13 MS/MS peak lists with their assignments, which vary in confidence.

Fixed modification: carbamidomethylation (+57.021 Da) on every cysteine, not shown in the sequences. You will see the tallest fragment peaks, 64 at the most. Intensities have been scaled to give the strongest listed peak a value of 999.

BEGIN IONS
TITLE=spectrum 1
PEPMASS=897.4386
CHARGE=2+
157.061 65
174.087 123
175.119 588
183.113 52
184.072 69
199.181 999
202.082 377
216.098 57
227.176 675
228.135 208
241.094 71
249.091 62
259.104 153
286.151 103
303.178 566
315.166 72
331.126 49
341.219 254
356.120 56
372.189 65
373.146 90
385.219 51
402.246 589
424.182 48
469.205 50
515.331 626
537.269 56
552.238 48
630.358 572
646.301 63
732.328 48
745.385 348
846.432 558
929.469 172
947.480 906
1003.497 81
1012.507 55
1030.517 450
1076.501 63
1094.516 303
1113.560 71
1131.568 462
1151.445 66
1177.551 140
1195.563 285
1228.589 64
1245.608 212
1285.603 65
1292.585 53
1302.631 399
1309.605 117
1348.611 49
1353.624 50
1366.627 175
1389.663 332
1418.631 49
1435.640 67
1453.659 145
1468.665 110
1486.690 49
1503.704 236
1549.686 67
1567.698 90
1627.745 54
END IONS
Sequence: ILNSGNTM(ox)TTDDIVQR (confident, 99%)
Theoretical neutral mass: 1792.8625 Da | Error: +0.1 ppm | Intensity explained: 91% | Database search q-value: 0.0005 | Protein match: ethanolamine-phosphate cytidylyltransferase (LOC126910649, A0A2H1V870) | Protein positions: 320-335 | Observed mass: 1792.863 Da | Residues whose order the peaks leave open: none
Ion assignments:
174.09,internal-NS-CO
175.12,y1
184.07,internal-NS-H2O
199.18,a2
202.08,internal-NS
216.10,internal-NT
227.18,b2
228.14,internal-LN
241.09,internal-NSG-H2O
249.09,internal-TM(ox)
259.10,internal-NSG
286.15,y2-NH3
303.18,y2
315.17,internal-LNS
341.22,b3
372.19,internal-LNSG
373.15,internal-NSGN
385.22,y3-NH3
402.25,y3
515.33,y4
630.36,y5
646.30,y11-H2O++
745.39,y6
846.43,y7
929.47,y8-H2O
947.48,y8
1030.52,y9-CH4SO
1076.50,y9-H2O
1094.52,y9
1131.57,y10-CH4SO
1177.55,y10-H2O
1195.56,y10
1245.61,y11-CH4SO
1292.59,y11-NH3
1302.63,y12-CH4SO
1309.61,y11
1348.61,y12-H2O
1366.63,y12
1389.66,y13-CH4SO
1435.64,y13-H2O
1453.66,y13
1503.70,y14-CH4SO
1549.69,y14-H2O
1567.70,y14

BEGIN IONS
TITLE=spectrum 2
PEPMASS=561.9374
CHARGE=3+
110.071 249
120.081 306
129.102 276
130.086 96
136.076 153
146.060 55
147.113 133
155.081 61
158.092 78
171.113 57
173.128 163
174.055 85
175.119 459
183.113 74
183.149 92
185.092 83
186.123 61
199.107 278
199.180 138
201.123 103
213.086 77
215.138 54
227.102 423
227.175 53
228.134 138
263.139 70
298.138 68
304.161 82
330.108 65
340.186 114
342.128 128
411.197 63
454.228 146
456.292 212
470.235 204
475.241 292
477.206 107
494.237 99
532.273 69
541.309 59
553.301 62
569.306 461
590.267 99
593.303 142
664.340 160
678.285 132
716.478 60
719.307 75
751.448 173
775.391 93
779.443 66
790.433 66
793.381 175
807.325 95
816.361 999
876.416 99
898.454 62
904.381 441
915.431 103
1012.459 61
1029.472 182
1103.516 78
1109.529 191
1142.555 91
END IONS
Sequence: LSDPELNVPEDHYR (confident, 99%)
Theoretical neutral mass: 1682.7900 Da | Error: +0.2 ppm | Intensity explained: 38% | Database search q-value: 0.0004 | Observed mass: 1682.790 Da | Residues whose order the peaks leave open: L1-S2, D3-E5, H12-Y13
Ion assignments:
110.07,imm. H
136.08,imm. Y
158.09,y1-NH3
173.13,a2
175.12,y1
183.11,b2-H2O
201.12,b2
298.14,b3-H2O
340.19,internal-PEL
342.13,internal-DPE
454.23,internal-PELN
475.24,y3
553.30,internal-PELNV
590.27,y4
719.31,y5
816.36,y6
915.43,y7
1029.47,y8
1142.56,y9

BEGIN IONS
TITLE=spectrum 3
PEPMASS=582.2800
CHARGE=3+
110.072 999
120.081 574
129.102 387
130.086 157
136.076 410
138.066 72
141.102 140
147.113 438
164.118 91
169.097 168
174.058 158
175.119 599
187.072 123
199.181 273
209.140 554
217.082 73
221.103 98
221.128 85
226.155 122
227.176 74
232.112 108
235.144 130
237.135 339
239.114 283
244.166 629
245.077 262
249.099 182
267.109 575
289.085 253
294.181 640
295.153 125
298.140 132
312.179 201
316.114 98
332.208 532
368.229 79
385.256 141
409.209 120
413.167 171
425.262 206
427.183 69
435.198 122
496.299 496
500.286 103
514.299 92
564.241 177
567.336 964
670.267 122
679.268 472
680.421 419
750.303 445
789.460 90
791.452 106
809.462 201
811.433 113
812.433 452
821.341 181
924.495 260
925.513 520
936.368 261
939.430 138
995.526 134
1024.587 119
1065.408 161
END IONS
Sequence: HEPAEDAADELAALHR (confident, 99%)
Theoretical neutral mass: 1743.8176 Da | Error: +0.3 ppm | Intensity explained: 52% | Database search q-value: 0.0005 | Observed mass: 1743.818 Da | Residues whose order the peaks leave open: H1-E2, P3-A4
Ion assignments:
110.07,imm. H
141.10,internal-PA-CO
169.10,internal-PA
175.12,y1
187.07,internal-DA
217.08,internal-ED-CO
239.11,a2
245.08,internal-ED
249.10,b2-H2O
267.11,b2
295.15,y2-NH3
298.14,internal-EPA
312.18,y2
316.11,internal-AED
413.17,internal-PAED
425.26,y3
427.18,internal-EPAE
435.20,b4
496.30,y4
564.24,b5
567.34,y5
679.27,b6
680.42,y6
750.30,b7
791.45,y7-H2O
809.46,y7
821.34,b8
924.50,y8
936.37,b9
995.53,y9
1065.41,b10

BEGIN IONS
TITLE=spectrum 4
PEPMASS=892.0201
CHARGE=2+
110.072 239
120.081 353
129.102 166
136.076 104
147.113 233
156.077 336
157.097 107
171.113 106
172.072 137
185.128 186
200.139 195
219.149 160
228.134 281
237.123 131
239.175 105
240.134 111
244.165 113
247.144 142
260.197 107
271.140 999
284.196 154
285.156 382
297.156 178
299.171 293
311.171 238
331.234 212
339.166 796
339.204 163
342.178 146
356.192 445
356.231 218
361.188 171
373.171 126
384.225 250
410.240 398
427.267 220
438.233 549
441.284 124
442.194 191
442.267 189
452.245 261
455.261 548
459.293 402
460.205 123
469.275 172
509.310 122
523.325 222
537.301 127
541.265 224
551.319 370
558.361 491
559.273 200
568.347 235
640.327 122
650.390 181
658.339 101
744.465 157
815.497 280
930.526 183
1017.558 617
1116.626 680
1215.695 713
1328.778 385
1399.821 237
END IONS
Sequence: VGNLAIVVSDASVVQALK (confident, 99%)
Theoretical neutral mass: 1782.0251 Da | Error: +0.3 ppm | Intensity explained: 65% | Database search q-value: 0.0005 | Observed mass: 1782.026 Da | Residues whose order the peaks leave open: V1-G2, S12-V13
Ion assignments:
129.10,a2
147.11,y1
157.10,b2
172.07,internal-GN
185.13,internal-LA
200.14,internal-NL-CO
228.13,internal-NL
260.20,y2
271.14,b3
284.20,internal-AIV
285.16,internal-GNL
299.17,internal-NLA
331.23,y3
356.19,internal-GNLA
356.23,a4
373.17,internal-VSDA
384.23,b4
427.27,a5
438.23,b5-NH3
441.28,y4-H2O
442.27,y4-NH3
455.26,b5
459.29,y4
551.32,b6-NH3
558.36,y5
568.35,b6
650.39,b7-NH3
744.47,y7
815.50,y8
930.53,y9
1017.56,y10
1116.63,y11
1215.70,y12
1328.78,y13
1399.82,y14

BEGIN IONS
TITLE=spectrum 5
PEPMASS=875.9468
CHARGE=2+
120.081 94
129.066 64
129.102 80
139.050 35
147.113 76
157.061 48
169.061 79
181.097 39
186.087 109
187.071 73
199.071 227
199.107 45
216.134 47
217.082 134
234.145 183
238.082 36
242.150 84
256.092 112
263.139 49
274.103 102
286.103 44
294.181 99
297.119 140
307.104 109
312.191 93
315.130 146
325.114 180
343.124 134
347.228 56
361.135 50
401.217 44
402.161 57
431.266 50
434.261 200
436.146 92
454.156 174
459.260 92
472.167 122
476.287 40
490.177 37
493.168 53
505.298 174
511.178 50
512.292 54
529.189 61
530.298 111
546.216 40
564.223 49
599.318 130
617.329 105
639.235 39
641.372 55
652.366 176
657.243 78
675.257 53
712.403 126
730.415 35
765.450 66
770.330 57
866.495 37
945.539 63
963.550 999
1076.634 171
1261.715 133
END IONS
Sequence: EGSSEGQIPTLFASISK (confident, 99%)
Theoretical neutral mass: 1749.8785 Da | Error: +0.3 ppm | Intensity explained: 76% | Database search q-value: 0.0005 | Observed mass: 1749.879 Da | Residues whose order the peaks leave open: E1-G2, G6-Q7
Ion assignments:
120.08,imm. F
129.10,y1-H2O
147.11,y1
169.06,b2-H2O
181.10,internal-PT-H2O
186.09,internal-GQ
187.07,b2
199.07,internal-SE-H2O
199.11,internal-PT
216.13,y2-H2O
217.08,internal-SE
234.15,y2
242.15,internal-QI
256.09,b3-H2O
274.10,b3
294.18,internal-IPT-H2O
297.12,internal-EGQ-H2O
312.19,internal-IPT
315.13,internal-EGQ
343.12,b4-H2O
347.23,y3
361.14,b4
402.16,internal-SEGQ
434.26,y4
459.26,internal-PTLF
472.17,b5-H2O
490.18,b5
505.30,y5
529.19,b6-H2O
530.30,internal-PTLFA
617.33,internal-PTLFAS
652.37,y6
657.24,b7-H2O
675.26,b7
765.45,y7
770.33,b8-H2O
866.50,y8
945.54,y9-H2O
963.55,y9
1076.63,y10
1261.72,y12

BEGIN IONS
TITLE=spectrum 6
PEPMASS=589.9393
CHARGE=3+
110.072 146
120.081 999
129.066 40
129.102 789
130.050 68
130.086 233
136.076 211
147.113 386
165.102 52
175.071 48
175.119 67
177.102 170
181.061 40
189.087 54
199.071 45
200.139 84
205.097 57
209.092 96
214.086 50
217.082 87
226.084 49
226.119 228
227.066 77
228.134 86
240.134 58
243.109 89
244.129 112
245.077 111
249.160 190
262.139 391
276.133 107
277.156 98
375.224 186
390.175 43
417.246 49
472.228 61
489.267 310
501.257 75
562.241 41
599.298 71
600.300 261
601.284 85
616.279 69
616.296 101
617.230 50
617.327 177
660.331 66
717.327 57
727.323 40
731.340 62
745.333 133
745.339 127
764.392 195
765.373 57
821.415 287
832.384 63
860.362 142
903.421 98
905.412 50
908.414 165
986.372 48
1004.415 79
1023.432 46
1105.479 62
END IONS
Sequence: DKKEDEDSGFQNLDK (confident, 99%)
Theoretical neutral mass: 1766.7959 Da | Error: +0.1 ppm | Intensity explained: 69% | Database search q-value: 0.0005 | Observed mass: 1766.796 Da | Residues whose order the peaks leave open: D1-K2, K3-D5
Ion assignments:
120.08,imm. F
129.10,y1-H2O
130.09,y1-NH3
147.11,y1
177.10,internal-GF-CO
200.14,internal-NL-CO
205.10,internal-GF
217.08,internal-ED-CO
226.12,b2-H2O
227.07,internal-ED-H2O
228.13,internal-NL
243.11,internal-QN
244.13,b2
245.08,internal-ED
262.14,y2
276.13,internal-FQ
375.22,y3
390.18,internal-FQN
489.27,y4
600.30,y5-NH3
616.30,b5
617.33,y5
727.32,b6-H2O
745.34,b6
764.39,y6
821.42,y7
860.36,b7
1004.42,b9

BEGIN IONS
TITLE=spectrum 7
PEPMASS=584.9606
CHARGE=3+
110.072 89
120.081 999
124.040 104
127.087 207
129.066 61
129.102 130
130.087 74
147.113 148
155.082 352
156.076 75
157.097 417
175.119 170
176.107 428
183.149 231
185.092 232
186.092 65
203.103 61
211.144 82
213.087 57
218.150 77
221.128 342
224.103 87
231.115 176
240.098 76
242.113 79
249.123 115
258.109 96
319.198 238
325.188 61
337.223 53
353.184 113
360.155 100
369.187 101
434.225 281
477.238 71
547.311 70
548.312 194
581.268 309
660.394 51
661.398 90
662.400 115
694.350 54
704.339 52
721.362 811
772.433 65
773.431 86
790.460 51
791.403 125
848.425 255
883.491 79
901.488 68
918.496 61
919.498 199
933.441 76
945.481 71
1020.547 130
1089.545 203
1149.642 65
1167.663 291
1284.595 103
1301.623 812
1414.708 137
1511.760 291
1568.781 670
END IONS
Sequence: SPGPLPDRPDPFSTNR (confident, 99%)
Theoretical neutral mass: 1751.8591 Da | Error: +0.5 ppm | Intensity explained: 57% | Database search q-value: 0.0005 | Observed mass: 1751.860 Da | Residues whose order the peaks leave open: S1-P2, P6-D7, P9-D10, P11-F12, S13-N15
Ion assignments:
120.08,imm. F
127.09,internal-PG-CO
155.08,internal-PG
157.10,a2
175.12,y1
183.15,internal-PL-CO
185.09,b2
211.14,internal-PL
213.09,internal-PD
224.10,b3-H2O
242.11,b3
360.16,internal-DPF
369.19,internal-PDR
477.24,y4
581.27,internal-PDRPD
704.34,y6-NH3
721.36,y6
933.44,y8
1089.55,y9
1284.60,y11-NH3
1301.62,y11
1414.71,y12
1511.76,y13
1568.78,y14

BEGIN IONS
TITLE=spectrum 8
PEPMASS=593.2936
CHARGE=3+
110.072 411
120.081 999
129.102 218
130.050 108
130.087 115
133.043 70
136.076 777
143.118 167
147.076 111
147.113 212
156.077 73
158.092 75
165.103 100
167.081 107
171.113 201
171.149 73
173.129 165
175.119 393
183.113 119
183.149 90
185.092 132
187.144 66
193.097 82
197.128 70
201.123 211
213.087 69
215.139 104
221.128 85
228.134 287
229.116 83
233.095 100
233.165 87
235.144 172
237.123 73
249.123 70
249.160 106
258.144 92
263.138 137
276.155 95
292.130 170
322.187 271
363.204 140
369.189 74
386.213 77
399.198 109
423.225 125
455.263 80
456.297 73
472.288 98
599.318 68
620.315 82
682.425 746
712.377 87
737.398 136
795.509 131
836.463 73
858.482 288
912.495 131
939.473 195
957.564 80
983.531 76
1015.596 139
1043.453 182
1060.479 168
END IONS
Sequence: EMVVYVEETVSLHDK (tentative, 60%)
Observed mass: 1776.859 Da
Ion assignments:
110.07,imm. H
129.10,y1-H2O
130.09,y1-NH3
136.08,imm. Y
147.11,y1
233.10,a2
399.20,y3
599.32,y5

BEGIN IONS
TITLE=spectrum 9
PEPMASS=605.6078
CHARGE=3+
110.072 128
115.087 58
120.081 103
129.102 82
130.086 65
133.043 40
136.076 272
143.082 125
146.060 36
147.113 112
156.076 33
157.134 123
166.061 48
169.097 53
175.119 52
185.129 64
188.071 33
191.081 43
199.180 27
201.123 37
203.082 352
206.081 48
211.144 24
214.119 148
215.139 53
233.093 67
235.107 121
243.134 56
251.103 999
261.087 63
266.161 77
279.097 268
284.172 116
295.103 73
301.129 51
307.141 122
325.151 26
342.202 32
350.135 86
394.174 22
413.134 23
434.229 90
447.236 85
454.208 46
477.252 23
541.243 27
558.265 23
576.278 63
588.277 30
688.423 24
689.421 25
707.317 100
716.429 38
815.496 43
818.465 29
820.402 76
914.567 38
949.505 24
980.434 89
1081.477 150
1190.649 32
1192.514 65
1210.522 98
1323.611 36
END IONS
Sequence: DYAAALETCLMEYHK (confident, 99%)
Theoretical neutral mass: 1813.8015 Da | Error: +0.0 ppm | Intensity explained: 70% | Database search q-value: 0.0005 | Observed mass: 1813.802 Da | Residues whose order the peaks leave open: D1-Y2
Ion assignments:
110.07,imm. H
115.09,internal-AA-CO
129.10,y1-H2O
130.09,y1-NH3
133.04,imm. C(cam)
136.08,imm. Y
143.08,internal-AA
147.11,y1
157.13,internal-AL-CO
185.13,internal-AL
214.12,internal-AAA
215.14,internal-LE-CO
235.11,internal-YA
243.13,internal-LE
251.10,a2
261.09,b2-H2O
266.16,y2-H2O
279.10,b2
284.17,y2
301.13,internal-YH
350.14,b3
447.24,y3
541.24,y8++
558.27,y4-H2O
576.28,y4
707.32,y5
820.40,y6
980.43,y7
1081.48,y8
1192.51,y9-H2O
1210.52,y9
1323.61,y10

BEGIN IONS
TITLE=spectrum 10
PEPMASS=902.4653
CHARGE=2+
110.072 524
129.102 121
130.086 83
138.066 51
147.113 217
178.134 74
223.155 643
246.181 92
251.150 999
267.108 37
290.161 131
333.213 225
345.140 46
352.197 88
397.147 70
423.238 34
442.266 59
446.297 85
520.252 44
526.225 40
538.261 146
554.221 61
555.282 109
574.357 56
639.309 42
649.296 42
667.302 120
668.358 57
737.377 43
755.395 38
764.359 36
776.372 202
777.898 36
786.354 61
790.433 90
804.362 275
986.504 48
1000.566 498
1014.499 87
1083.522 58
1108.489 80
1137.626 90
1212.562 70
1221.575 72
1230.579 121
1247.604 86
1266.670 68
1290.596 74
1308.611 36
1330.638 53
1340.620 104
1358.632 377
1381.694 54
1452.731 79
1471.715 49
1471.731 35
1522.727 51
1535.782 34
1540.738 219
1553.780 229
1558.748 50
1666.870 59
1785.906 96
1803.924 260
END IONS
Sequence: HLTADEHPLSEQISVK (confident, 99%)
Theoretical neutral mass: 1802.9163 Da | Error: -0.1 ppm | Intensity explained: 84% | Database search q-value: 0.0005 | Observed mass: 1802.916 Da | Residues whose order the peaks leave open: P8-L9, S10-E11
Ion assignments:
110.07,imm. H
129.10,y1-H2O
130.09,y1-NH3
147.11,y1
223.16,a2
246.18,y2
251.15,b2
267.11,internal-EH
333.21,y3
345.14,internal-SEQ
352.20,b3
423.24,b4
446.30,y4
520.25,b5-H2O
538.26,b5
574.36,y5
639.31,a6
649.30,b6-H2O
667.30,b6
668.36,internal-PLSEQI
776.37,a7
786.35,b7-H2O
790.43,y7
804.36,b7
986.50,a9
1000.57,y9
1014.50,b9
1083.52,b10-H2O
1137.63,y10
1212.56,b11-H2O
1230.58,b11
1266.67,y11
1330.64,a12
1340.62,b12-H2O
1358.63,b12
1381.69,y12
1452.73,y13
1471.72,b13
1535.78,y14-H2O
1540.74,b14-H2O
1553.78,y14
1558.75,b14
1666.87,y15
1803.92,p

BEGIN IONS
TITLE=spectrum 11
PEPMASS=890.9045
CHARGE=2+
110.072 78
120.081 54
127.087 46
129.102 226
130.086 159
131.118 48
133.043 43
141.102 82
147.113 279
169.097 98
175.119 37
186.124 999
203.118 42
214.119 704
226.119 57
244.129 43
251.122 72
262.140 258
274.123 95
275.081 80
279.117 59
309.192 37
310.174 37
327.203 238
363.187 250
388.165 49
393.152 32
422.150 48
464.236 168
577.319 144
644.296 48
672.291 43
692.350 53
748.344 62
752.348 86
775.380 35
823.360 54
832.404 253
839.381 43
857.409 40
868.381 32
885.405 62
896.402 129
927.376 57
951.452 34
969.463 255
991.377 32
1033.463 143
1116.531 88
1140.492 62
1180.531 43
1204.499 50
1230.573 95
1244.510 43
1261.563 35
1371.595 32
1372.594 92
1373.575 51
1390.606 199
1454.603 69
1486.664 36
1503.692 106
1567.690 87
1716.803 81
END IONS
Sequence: NVLCNFHGM(ox)DLTTDK (confident, 99%)
Theoretical neutral mass: 1779.7920 Da | Error: +1.4 ppm | Intensity explained: 81% | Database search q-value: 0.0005 | Protein match: Small ribosomal subunit protein eS1 (Q95V35) | Protein positions: 98-112 | Observed mass: 1779.794 Da | Residues whose order the peaks leave open: N1-V2, C4-N5
Ion assignments:
110.07,imm. H
120.08,imm. F
129.10,y1-H2O
130.09,y1-NH3
133.04,imm. C(cam)
147.11,y1
186.12,a2
214.12,b2
244.13,y2-H2O
262.14,y2
274.12,internal-LC
275.08,internal-CN
309.19,b3-H2O
310.17,b3-NH3
327.20,b3
363.19,y3
388.17,internal-LCN
422.15,internal-CNF
464.24,y4
577.32,y5
692.35,y6
748.34,b6
775.38,y7-CH4SO
832.40,y8-CH4SO
839.38,y7
857.41,a7
868.38,b7-NH3
885.41,b7
896.40,y8
969.46,y9-CH4SO
1033.46,y9
1116.53,y10-CH4SO
1140.49,b10-CH4SO
1180.53,y10
1230.57,y11-CH4SO
1390.61,y12-CH4SO
1454.60,y12
1503.69,y13-CH4SO
1567.69,y13

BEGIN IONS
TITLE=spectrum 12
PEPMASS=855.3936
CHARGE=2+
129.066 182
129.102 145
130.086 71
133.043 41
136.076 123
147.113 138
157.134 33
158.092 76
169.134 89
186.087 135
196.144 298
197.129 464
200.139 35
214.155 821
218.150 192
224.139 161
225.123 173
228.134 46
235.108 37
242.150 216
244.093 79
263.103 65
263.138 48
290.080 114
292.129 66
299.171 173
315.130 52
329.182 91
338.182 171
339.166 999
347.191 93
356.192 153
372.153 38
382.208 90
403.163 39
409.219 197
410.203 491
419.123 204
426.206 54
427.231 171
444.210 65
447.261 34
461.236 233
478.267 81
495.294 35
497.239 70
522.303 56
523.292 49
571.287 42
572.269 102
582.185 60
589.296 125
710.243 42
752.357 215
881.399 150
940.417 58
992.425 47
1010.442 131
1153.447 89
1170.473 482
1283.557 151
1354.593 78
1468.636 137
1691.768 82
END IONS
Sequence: QINAICEEYQNEAK (confident, 99%)
Theoretical neutral mass: 1708.7726 Da | Error: -0.0 ppm | Intensity explained: 82% | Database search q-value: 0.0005 | Observed mass: 1708.773 Da | Residues whose order the peaks leave open: Q1-I2
Ion assignments:
129.10,y1-H2O
130.09,y1-NH3
133.04,imm. C(cam)
136.08,imm. Y
147.11,y1
158.09,internal-NA-CO
186.09,internal-NA
200.14,y2-H2O
214.16,a2
218.15,y2
224.14,b2-H2O
225.12,b2-NH3
228.13,internal-IN
242.15,b2
244.09,internal-NE
290.08,internal-CE
292.13,internal-YQ
299.17,internal-INA
315.13,internal-NEA
329.18,y3-H2O
338.18,b3-H2O
339.17,b3-NH3
347.19,y3
356.19,b3
372.15,internal-QNE
403.16,internal-ICE
409.22,b4-H2O
410.20,b4-NH3
419.12,internal-CEE
427.23,b4
444.21,y4-NH3
461.24,y4
522.30,b5-H2O
523.29,b5-NH3
571.29,y5-H2O
572.27,y5-NH3
582.19,internal-CEEY
589.30,y5
752.36,y6
881.40,y7
940.42,b8-H2O
992.43,y8-H2O
1010.44,y8
1153.45,y9-NH3
1170.47,y9
1283.56,y10
1354.59,y11
1468.64,y12

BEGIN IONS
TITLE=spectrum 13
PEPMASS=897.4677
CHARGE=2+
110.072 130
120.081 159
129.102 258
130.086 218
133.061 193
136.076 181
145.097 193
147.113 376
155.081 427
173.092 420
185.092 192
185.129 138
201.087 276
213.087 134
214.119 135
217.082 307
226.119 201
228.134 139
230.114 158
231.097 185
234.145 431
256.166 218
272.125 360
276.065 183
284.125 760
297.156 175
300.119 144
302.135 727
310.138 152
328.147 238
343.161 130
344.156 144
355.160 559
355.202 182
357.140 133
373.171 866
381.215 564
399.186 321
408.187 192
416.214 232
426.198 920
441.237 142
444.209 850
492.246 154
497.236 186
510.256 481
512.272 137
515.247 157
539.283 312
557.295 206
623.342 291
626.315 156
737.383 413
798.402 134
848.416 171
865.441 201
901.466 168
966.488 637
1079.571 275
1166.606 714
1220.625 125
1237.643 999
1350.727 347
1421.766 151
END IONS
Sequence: ATEAAIASLTQNLEFSK (confident, 99%)
Theoretical neutral mass: 1792.9207 Da | Error: +0.1 ppm | Intensity explained: 78% | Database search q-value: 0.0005 | Protein match: MOG interacting and ectopic P-granules protein 1 (LOC118274644, A0A2H1V2N8) | Protein positions: 428-444 | Observed mass: 1792.921 Da | Residues whose order the peaks leave open: A1-T2
Ion assignments:
120.08,imm. F
129.10,y1-H2O
130.09,y1-NH3
145.10,a2
147.11,y1
155.08,b2-H2O
173.09,b2
185.13,internal-AI
201.09,internal-EA
213.09,internal-TE-H2O
228.13,internal-NL
230.11,internal-TQ
231.10,internal-TE
234.15,y2
256.17,internal-AAI
272.13,internal-EAA
284.13,b3-H2O
302.14,b3
344.16,internal-TQN
355.16,b4-H2O
373.17,b4
381.22,y3
416.21,a5
426.20,b5-H2O
444.21,b5
492.25,y4-H2O
510.26,y4
539.28,b6-H2O
557.30,b6
623.34,y5
737.38,y6
848.42,y7-NH3
865.44,y7
966.49,y8
1079.57,y9
1166.61,y10
1220.63,y11-NH3
1237.64,y11
1350.73,y12
1421.77,y13

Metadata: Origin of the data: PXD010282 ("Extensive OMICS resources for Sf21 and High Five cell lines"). The study covers Spodoptera frugiperda and Trichoplusia ni. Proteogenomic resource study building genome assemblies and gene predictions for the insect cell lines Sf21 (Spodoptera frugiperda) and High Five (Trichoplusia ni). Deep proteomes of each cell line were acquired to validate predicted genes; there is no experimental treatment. The enzyme used for digestion was trypsin. Multiply charged fragments may be listed at their singly charged m/z, since the data were charge-deconvoluted.